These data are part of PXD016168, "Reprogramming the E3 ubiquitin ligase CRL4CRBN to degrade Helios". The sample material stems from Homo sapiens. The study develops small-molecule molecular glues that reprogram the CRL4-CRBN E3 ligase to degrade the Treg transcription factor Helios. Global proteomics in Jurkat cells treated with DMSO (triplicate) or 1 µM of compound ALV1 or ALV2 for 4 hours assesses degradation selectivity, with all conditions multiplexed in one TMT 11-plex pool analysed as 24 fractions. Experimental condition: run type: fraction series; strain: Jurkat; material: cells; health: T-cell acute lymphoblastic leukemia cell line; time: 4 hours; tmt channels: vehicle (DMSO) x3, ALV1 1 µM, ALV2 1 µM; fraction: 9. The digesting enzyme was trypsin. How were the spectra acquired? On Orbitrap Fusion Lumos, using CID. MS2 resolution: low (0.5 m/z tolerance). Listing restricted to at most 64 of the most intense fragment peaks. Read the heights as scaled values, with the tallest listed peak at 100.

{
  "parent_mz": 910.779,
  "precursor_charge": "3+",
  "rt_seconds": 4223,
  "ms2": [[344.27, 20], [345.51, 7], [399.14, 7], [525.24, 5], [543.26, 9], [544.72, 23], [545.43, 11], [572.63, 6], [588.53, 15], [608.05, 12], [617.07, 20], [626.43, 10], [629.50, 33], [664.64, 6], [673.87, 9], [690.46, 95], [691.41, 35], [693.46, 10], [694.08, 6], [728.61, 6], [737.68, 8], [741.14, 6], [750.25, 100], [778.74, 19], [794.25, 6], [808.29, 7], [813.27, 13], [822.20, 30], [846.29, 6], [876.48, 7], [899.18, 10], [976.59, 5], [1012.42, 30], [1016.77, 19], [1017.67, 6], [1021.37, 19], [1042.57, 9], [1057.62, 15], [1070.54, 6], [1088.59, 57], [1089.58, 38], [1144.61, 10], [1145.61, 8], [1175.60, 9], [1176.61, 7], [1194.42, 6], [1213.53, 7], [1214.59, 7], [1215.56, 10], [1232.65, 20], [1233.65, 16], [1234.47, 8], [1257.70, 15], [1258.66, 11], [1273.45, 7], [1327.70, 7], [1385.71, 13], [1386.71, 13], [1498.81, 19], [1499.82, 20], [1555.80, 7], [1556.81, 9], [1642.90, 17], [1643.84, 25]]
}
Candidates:
#1 [+229.1629]-NPGQTC[+57.0215]EQLQLGSPN[+0.9840]GEPC[+57.0215]GK[+229.1629], 0.95
Formula: C107[13C]8H186N30[15N]2O40S2
Monoisotopic mass: 2729.3155 Da
Share of listed intensity explained: 76%
Bond coverage: 10 of 20
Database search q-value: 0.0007
Protein's organism: Homo sapiens
Residues the ladder does not order: P2-Q4, T5-Q8, P14-N15, G16-E17, P18-K21
Ion assignments: 750.25 = b_11(2+), 690.46 = y_4, 1088.59 = y_8, 1089.58 = y_8 13C, 691.41 = y_4 13C, 629.50 = b_9(2+), 1012.42 = b_17-18(2+), 822.20 = b_13(2+), 617.07 = y_10(2+), 1232.65 = y_10, 1499.82 = b_11 13C, 344.27 = b_1, 1498.81 = b_11, 778.74 = b_12(2+), 1021.37 = b_17(2+), 1642.90 = b_13, 1233.65 = y_10 13C, 1257.70 = b_9, 588.53 = y_9(2+), 1385.71 = b_10, 1386.71 = b_10 13C, 608.05 = y_10-18(2+), 1258.66 = b_9 13C, 693.46 = b_10(2+), 626.43 = b_4, 1144.61 = b_8, 1175.60 = y_9, 1556.81 = b_12 13C, 737.68 = y_12(2+), 1555.80 = b_12, 1176.61 = y_9 13C, 1327.70 = y_11-18, 876.48 = y_6, 1214.59 = y_10-18, 794.25 = y_13(2+), 1194.42 = y_20(2+), 741.14 = b_11-18(2+), 1070.54 = y_8-18, 728.61 = y_12-18(2+)